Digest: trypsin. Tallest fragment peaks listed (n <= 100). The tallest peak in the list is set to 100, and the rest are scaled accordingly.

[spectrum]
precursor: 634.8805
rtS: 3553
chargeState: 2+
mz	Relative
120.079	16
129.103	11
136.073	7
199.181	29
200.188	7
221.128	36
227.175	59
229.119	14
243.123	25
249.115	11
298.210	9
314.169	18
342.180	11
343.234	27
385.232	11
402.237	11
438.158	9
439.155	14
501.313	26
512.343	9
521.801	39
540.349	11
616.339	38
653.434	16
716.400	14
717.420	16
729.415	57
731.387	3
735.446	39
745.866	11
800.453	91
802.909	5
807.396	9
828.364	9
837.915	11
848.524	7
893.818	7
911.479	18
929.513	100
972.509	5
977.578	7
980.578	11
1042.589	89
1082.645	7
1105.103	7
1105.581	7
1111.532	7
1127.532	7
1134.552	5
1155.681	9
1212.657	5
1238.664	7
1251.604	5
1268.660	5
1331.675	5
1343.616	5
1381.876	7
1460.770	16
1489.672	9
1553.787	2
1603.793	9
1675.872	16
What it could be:
1) LLLEALDVNIR 0.99
Calculated monoisotopic mass: 1267.7500 Da
Precursor error: -2.8 ppm
Matched intensity: 56%
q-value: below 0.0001
Observed mass: 1267.746 Da
Residues whose order the peaks leave open: V8-R11
Identified fragments:
199.18	a2
227.18	b2
229.12	internal LD
314.17	internal LEA
501.31	y4
512.34	a5
521.80	y9++
540.35	b5
616.34	y5
653.43	b6
729.42	y6
800.45	y7
911.48	y8-H2O
929.51	y8
1042.59	y9
1155.68	y10